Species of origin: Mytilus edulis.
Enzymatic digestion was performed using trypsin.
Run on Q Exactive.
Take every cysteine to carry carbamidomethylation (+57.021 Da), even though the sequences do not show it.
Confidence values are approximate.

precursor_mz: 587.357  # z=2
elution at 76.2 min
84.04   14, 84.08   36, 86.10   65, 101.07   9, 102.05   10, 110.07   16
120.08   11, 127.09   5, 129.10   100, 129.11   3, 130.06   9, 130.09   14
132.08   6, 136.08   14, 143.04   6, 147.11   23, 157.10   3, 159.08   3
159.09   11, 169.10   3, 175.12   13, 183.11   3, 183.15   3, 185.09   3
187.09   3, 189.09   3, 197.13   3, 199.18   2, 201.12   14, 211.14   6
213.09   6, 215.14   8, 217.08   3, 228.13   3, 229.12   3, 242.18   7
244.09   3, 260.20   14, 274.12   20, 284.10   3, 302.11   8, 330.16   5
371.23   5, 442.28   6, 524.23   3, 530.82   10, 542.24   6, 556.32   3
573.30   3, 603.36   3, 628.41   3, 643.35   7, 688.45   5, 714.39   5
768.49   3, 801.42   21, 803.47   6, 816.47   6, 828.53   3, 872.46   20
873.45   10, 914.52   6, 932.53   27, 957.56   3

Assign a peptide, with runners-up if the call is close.
LKEDLTTILK (confidence 99%)

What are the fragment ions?
84.04 E-H2O immonium, 84.08 K-NH3 immonium, 86.10 L/I immonium, 102.05 E immonium, 129.10 y1-H2O, 130.09 y1-NH3, 147.11 y1, 242.18 b2, 260.20 y2, 330.16 int DLT, 371.23 b3, 530.82 y9^2+, 688.45 y6, 914.52 b8, 932.53 y8

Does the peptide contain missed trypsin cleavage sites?
Yes; the enzyme missed 1, after K2.